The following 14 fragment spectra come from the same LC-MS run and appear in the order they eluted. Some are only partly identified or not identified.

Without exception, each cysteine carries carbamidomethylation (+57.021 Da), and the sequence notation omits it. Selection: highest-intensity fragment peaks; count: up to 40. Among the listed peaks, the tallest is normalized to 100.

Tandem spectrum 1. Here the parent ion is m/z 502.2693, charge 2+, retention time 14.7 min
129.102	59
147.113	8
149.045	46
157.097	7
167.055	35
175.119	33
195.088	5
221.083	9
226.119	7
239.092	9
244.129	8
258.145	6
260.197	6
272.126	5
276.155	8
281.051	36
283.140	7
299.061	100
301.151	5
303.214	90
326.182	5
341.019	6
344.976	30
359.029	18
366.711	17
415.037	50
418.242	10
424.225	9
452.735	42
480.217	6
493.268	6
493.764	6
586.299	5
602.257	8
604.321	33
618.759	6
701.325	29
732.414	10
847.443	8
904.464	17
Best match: VGDKWDKR (near certain)
Monoisotopic mass: 1002.5247 Da
Explained intensity: 49%
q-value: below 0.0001
Annotated peaks: a2 at 129.102, b2 at 157.097, y1 at 175.119, a3 at 244.129, b3 at 272.126, internal-GDK at 301.151, y2 at 303.214, y5^2+ at 366.711, y3 at 418.242, y6^2+ at 424.225, y7^2+ at 452.735, precursor-H2O^2+ at 493.268, b5 at 586.299, y4 at 604.321, b6 at 701.325, y5 at 732.414, y6 at 847.443, y7 at 904.464

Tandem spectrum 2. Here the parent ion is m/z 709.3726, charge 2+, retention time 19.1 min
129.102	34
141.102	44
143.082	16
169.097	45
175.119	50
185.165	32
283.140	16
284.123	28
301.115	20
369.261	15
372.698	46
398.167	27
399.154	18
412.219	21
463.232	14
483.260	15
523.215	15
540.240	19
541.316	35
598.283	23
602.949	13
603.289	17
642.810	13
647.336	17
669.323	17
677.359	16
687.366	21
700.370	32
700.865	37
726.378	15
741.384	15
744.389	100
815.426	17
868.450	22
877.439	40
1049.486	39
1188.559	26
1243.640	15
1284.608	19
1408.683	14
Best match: VIRGDAENSSTLR (very likely)
Monoisotopic mass: 1416.7321 Da
Explained intensity: 29%
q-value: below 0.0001
Annotated peaks: y1 at 175.119, a2 at 185.165, b3 at 369.261, y6 at 677.359, precursor-H2O^2+ at 700.370, precursor-NH3^2+ at 700.865, b7 at 741.384, y8 at 877.439, y10 at 1049.486, y11-NH3 at 1188.559

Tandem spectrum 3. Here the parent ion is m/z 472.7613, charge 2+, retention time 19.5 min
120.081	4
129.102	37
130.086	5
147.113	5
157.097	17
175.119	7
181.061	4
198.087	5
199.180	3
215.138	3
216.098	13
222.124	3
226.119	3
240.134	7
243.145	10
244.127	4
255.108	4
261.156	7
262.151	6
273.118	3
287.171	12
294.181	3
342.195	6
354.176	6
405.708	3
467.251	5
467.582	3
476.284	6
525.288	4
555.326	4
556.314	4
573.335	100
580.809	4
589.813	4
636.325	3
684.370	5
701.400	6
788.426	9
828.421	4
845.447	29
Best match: VGSQPTISR (near certain)
Monoisotopic mass: 943.5087 Da
Explained intensity: 79%
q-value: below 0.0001
Annotated peaks: a2 at 129.102, b2 at 157.097, y1 at 175.119, internal-SQ-H2O at 198.087, internal-TI at 215.138, internal-SQ at 216.098, b3-H2O at 226.119, b3 at 244.127, internal-GSQ-H2O at 255.108, y2 at 262.151, internal-GSQ at 273.118, y5^2+ at 287.171, y6-H2O^2+ at 342.195, b4-H2O at 354.176, y4 at 476.284, y5-H2O at 555.326, y5-NH3 at 556.314, y5 at 573.335, y6-NH3 at 684.370, y6 at 701.400, y7 at 788.426, y8-NH3 at 828.421, y8 at 845.447

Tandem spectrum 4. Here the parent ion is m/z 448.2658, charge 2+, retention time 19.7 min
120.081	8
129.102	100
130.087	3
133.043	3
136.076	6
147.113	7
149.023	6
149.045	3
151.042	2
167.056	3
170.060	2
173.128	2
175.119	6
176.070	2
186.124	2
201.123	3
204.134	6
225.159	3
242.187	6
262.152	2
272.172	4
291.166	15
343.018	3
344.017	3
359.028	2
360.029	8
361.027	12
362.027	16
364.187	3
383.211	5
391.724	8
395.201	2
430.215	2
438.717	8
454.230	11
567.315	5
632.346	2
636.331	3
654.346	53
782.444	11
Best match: LKSLYSGK (near certain)
Monoisotopic mass: 894.5175 Da
Explained intensity: 72%
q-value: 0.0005
Annotated peaks: y1-H2O at 129.102, y1-NH3 at 130.087, Imm-Y at 136.076, y1 at 147.113, internal-SL-CO at 173.128, y2-H2O at 186.124, internal-SL at 201.123, y2 at 204.134, b2-NH3 at 225.159, b2 at 242.187, y3 at 291.166, internal-SLY at 364.187, y7-NH3^2+ at 383.211, y7^2+ at 391.724, y4 at 454.230, y5 at 567.315, y6-H2O at 636.331, y6 at 654.346, y7 at 782.444

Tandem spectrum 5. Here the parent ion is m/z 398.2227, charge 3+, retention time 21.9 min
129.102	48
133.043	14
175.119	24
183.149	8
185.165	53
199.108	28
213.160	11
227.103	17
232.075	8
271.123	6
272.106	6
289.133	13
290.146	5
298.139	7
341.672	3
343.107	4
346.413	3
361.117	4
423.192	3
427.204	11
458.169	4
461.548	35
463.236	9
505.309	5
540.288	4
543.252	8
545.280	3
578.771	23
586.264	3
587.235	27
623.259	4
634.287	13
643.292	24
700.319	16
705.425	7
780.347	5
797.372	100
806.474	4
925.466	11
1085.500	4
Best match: LDGTTSLTTKR (very likely)
Monoisotopic mass: 1191.6459 Da
Explained intensity: 8%
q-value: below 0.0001
Annotated peaks: y1 at 175.119, y4 at 505.309, y10^2+ at 540.288, y6 at 705.425, y7 at 806.474

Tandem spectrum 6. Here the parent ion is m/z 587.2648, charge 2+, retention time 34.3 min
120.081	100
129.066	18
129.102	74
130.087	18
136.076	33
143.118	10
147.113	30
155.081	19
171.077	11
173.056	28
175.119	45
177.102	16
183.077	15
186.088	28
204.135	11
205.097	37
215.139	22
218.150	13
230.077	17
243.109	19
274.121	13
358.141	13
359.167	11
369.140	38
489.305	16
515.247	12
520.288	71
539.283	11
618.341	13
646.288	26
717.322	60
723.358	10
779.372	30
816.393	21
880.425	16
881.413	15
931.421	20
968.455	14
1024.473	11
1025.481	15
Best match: (pyro)-QAEDEEGTLAK (very likely)
Monoisotopic mass: 1172.5197 Da
Explained intensity: 20%
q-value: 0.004
Annotated peaks: y1-H2O at 129.102, y1-NH3 at 130.087, y1 at 147.113, a2 at 155.081, b2 at 183.077, y2 at 218.150, y5 at 489.305, y6 at 618.341

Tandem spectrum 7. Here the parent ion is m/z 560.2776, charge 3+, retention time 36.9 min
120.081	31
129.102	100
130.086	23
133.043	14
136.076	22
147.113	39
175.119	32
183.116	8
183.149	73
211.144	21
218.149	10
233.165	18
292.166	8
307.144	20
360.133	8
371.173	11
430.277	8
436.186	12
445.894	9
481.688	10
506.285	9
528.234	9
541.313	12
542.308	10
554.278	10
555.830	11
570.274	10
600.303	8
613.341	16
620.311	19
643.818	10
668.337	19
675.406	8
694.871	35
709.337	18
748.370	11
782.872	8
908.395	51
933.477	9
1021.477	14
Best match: QGSAPDQTTFKNWAK (toss-up); or LFMSHGGCRDGLSLK via the M+1 peak (long shot)
More than one peptide fits the precursor and some of the fragments.
Annotated peaks (first sequence): Imm-F at 120.081, y1-H2O at 129.102, y1-NH3 at 130.086, y1 at 147.113, y2 at 218.149, precursor-H2O^3+ at 554.278, y11^2+ at 668.337

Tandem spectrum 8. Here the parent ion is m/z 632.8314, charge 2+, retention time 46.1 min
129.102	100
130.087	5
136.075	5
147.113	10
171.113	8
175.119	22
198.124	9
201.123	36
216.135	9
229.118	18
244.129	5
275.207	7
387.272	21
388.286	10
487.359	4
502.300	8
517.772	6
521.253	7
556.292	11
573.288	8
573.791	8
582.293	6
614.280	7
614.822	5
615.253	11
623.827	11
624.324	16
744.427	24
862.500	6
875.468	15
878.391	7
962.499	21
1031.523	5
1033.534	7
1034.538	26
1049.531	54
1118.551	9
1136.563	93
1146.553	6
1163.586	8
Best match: KSSSMLEDVLR (near certain)
Monoisotopic mass: 1263.6493 Da
Explained intensity: 50%
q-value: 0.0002
Annotated peaks: y1 at 175.119, b2-H2O at 198.124, b2 at 216.135, y3 at 387.272, y4 at 502.300, precursor-H2O^2+ at 623.827, precursor-NH3^2+ at 624.324, y6 at 744.427, y7 at 875.468, b8 at 878.391, y8 at 962.499, y9-H2O at 1031.523, y9 at 1049.531, y10-H2O at 1118.551, y10 at 1136.563

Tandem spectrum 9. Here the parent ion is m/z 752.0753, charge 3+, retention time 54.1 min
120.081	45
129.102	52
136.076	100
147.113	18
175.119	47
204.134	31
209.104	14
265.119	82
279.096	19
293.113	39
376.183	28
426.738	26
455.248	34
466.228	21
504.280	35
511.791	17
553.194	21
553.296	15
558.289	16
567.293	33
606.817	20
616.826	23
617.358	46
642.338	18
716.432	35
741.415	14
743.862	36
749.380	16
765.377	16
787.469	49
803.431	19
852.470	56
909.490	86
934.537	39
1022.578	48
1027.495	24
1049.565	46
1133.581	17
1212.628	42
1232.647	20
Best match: MKRPLDGTSFVLGPLSHSGVR (very likely)
Monoisotopic mass: 2253.2052 Da
Explained intensity: 37%
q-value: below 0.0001
Annotated peaks: Imm-F at 120.081, y1 at 175.119, y8^2+ at 426.738, y9^2+ at 455.248, y10^2+ at 511.791, b10-H2O^2+ at 558.289, b10^2+ at 567.293, b11^2+ at 616.826, y6 at 642.338, b6 at 741.415, y8 at 852.470, y9 at 909.490, y10 at 1022.578, b10 at 1133.581, b11 at 1232.647

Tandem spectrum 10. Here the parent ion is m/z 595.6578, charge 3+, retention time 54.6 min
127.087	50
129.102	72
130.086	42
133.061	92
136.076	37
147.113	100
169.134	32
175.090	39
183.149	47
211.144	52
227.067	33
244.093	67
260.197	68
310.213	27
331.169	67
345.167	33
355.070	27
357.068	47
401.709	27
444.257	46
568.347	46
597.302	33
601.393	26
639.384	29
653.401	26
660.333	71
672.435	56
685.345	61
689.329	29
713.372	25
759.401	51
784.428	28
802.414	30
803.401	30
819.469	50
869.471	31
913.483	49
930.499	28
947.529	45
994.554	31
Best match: KQVPTVMEIVSEPATR (very likely)
Monoisotopic mass: 1783.9502 Da
Explained intensity: 14%
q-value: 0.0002
Annotated peaks: y4 at 444.257, b6 at 653.401, y6 at 660.333, y7 at 759.401, b8 at 913.483
Looks chimeric with: DQQM(ox)ADLILK (2+, m/z 595.81): y1 at 147.113, b2 at 244.093, y2 at 260.197, y5 at 601.393, y6 at 672.435, y7 at 819.469, y8 at 947.529

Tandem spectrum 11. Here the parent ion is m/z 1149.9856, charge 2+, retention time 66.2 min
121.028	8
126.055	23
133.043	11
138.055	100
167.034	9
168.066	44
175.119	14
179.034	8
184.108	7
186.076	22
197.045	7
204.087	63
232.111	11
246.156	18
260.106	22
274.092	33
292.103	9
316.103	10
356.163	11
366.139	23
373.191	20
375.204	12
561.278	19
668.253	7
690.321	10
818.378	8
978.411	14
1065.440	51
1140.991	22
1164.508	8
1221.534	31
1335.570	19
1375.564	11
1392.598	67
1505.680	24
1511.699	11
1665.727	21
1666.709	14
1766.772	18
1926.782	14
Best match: QMLCTCLGNGVSCQEWEAR (near certain)
Monoisotopic mass: 2297.9650 Da
Explained intensity: 49%
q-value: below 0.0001
Annotated peaks: Imm-C(cam) at 133.043, y1 at 175.119, a2 at 232.111, y2 at 246.156, b2 at 260.106, b3-NH3 at 356.163, b3 at 373.191, y4 at 561.278, y5 at 690.321, y6 at 818.378, y7 at 978.411, y8 at 1065.440, precursor-H2O^2+ at 1140.991, y9 at 1164.508, y10 at 1221.534, y11 at 1335.570, y12-NH3 at 1375.564, y12 at 1392.598, y13 at 1505.680, y15 at 1766.772, y16 at 1926.782

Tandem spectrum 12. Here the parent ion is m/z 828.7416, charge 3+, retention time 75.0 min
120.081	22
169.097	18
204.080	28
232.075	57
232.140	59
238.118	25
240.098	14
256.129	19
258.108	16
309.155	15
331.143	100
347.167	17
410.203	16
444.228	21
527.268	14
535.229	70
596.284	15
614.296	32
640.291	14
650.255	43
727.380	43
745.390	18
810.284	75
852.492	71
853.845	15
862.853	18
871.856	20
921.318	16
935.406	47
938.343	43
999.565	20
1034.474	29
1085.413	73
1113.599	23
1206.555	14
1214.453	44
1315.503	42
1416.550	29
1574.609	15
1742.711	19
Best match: EQLASLIHGCDLLVSNDESEVR (toss-up)
Annotated peaks: b2-H2O at 240.098, b2 at 258.108, y8 at 935.406, y9 at 1034.474, b11-H2O at 1206.555
Looks chimeric with: CAVITSIPASATTEFQCNGMDGR (3+, m/z 829.37): b2 at 232.075, y2 at 232.140, b3 at 331.143, y3 at 347.167, b4 at 444.228, y5 at 535.229, b7 at 745.390

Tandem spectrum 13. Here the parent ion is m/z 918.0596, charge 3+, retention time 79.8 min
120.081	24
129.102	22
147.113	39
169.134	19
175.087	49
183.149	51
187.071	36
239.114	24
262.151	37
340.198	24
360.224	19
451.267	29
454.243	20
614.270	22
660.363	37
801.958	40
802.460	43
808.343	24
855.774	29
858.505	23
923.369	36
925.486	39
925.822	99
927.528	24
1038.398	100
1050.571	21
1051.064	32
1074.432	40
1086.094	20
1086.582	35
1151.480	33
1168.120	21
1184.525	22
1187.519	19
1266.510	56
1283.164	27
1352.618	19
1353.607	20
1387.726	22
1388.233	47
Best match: LNWGQCGEEIGELDIDDCCQNVK (very likely)
Monoisotopic mass: 2751.1575 Da
Explained intensity: 29%
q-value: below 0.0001
Annotated peaks: y1-H2O at 129.102, y1 at 147.113, y3 at 360.224, y6 at 808.343, y7 at 923.369, y8 at 1038.398, b9 at 1074.432, y9 at 1151.480, b10 at 1187.519, y10 at 1266.510

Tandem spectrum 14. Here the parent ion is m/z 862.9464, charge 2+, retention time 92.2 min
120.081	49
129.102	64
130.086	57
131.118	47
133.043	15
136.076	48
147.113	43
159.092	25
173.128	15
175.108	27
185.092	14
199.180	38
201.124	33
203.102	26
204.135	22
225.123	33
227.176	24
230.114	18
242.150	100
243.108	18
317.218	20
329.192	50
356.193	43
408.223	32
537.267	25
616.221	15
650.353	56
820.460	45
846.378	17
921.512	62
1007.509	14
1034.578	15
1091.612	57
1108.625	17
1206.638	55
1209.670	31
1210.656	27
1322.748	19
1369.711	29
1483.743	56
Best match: IQNYDGLTGILENFK (near certain)
Monoisotopic mass: 1723.8781 Da
Explained intensity: 67%
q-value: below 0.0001
Annotated peaks: Imm-F at 120.081, y1-H2O at 129.102, y1-NH3 at 130.086, Imm-Y at 136.076, y1 at 147.113, internal-IL-CO at 199.180, b2-NH3 at 225.123, internal-IL at 227.176, b2 at 242.150, internal-QN at 243.108, b3 at 356.193, y3 at 408.223, y4 at 537.267, y5 at 650.353, y7 at 820.460, y8 at 921.512, y10 at 1091.612, y11 at 1206.638, y12 at 1369.711, y13 at 1483.743

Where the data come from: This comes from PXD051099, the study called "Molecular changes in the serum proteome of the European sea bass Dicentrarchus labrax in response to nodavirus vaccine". The sample analysed here came from Dicentrarchus labrax. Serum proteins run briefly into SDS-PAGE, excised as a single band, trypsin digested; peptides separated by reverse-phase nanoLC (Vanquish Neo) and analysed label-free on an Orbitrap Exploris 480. Proteolysis: trypsin. Run on Orbitrap Exploris 480.